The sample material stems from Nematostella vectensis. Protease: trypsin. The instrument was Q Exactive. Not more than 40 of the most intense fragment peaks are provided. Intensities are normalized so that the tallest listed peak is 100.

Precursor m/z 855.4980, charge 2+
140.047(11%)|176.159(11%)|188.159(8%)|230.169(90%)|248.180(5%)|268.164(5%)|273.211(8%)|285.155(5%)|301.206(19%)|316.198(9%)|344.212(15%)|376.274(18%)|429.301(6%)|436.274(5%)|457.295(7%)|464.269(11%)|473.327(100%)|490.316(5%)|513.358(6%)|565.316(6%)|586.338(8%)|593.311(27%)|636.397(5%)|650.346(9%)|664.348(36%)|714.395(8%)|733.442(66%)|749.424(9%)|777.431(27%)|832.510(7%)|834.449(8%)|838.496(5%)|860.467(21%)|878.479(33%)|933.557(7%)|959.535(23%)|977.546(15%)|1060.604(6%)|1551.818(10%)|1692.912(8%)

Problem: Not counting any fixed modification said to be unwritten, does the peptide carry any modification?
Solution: Yes. Modification entry: a TMT 6/10/11-plex tag on the N-terminus and a TMT 6/10/11-plex tag on K11.

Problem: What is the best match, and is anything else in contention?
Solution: (tmt)-AYEAITVPYPK(tmt) 0.99

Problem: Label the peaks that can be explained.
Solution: 376.274 -> y1, 473.327 -> y2, 733.442 -> y4, 832.510 -> y5, 933.557 -> y6, 301.206 -> b1, 464.269 -> b2, 593.311 -> b3, 664.348 -> b4, 777.431 -> b5, 878.479 -> b6, 977.546 -> b7, 860.467 -> b6-H2O, 959.535 -> b7-H2O, 273.211 -> a1, 436.274 -> a2, 565.316 -> a3, 230.169 -> intact tag

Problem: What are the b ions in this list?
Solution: b1, b2, b3, b4, b5, b6 and b7.